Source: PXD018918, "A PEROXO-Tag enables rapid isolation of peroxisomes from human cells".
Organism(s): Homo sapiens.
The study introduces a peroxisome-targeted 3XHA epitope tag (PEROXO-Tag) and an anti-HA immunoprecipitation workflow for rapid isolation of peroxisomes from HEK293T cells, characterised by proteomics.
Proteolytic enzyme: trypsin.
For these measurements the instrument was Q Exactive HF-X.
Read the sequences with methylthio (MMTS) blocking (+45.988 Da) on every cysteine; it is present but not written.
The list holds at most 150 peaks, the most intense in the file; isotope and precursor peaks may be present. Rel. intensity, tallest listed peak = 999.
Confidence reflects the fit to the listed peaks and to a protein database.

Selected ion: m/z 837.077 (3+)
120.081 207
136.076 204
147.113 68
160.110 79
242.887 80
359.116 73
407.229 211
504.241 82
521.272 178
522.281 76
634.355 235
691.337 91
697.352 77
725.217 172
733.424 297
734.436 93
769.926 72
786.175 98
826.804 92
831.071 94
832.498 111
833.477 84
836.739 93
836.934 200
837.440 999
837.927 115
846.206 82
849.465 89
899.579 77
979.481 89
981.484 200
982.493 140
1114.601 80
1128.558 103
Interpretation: YYSGLIYTYSGLFCVVINPYK [0.90]
Calculated monoisotopic mass: 2508.2109 Da
Assignments: 733.424: y_6, 634.355: y_5, 407.229: y_3, 120.081: immonium F, 136.076: immonium Y, 981.484: y_8, 521.272: y_4, 982.493: y_8 13C, 832.498: y_7, 1128.558: y_9, 831.071: p-H2O+++, 504.241: y_4-NH3, 697.352: b_6, 147.113: y_1